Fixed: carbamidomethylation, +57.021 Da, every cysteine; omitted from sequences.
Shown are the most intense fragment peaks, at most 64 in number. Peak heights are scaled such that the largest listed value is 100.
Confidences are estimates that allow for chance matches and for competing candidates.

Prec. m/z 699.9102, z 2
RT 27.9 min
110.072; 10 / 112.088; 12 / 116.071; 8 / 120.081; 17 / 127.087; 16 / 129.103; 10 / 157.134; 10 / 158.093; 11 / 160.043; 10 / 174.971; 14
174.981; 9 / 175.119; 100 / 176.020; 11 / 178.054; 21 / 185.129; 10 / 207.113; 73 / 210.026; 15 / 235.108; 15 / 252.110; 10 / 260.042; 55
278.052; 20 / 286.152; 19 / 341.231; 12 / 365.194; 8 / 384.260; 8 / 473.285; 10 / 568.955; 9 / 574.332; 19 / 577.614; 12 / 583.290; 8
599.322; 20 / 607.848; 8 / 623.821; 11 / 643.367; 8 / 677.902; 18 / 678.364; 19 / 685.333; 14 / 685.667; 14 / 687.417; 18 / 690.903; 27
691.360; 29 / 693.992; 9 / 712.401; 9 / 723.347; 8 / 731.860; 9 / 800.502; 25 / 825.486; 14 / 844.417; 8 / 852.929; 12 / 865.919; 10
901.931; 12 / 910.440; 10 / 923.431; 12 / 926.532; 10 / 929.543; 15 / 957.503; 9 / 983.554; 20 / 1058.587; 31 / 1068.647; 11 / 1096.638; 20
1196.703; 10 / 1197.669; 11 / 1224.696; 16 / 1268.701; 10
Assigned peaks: 175.119 y1, 473.285 y4, 574.332 y5, 687.417 y6, 800.502 y7, 929.543 y8, 1058.587 y9, 607.848 y10^2, 643.367 y11^2, 185.129 b2, 341.231 b3, 599.322 b5, 712.401 b6, 825.486 b7, 926.532 b8, 983.554 b9, 1096.638 b10, 1224.696 b11, 158.093 y1-17, 286.152 y2-17, 1197.669 y10-17, 1268.701 y11-17, 157.134 a2, 1068.647 a10, 1196.703 a11, 690.903 prec-18^2, 112.088 immonium R-17
Call: IAREELLTGLQR (prob. 99%)
Calculated mass: 1397.7991 Da
Explained intensity: 46%
Backbone bonds with an ion: 11 of 11
Protein match: Beta sliding clamp (dnaN, A0A0S4KQC7)
Protein positions: 7-18
Precursor neutral mass: 1397.806 Da
Residues the ladder does not order: none

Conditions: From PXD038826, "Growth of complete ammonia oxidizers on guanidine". The sample is from Candidatus Nitrospira inopinata. Cells lysed in urea/thiourea, reduced with DTT, alkylated with iodoacetamide, trypsin digested, desalted on C18 ZipTips; nanoLC-MS on Q Exactive HF, Orbitrap MS 350-1550 m/z at 120,000 resolution. Cleavage enzyme: trypsin. MS instrument: Q Exactive HF | fragmentation: HCD.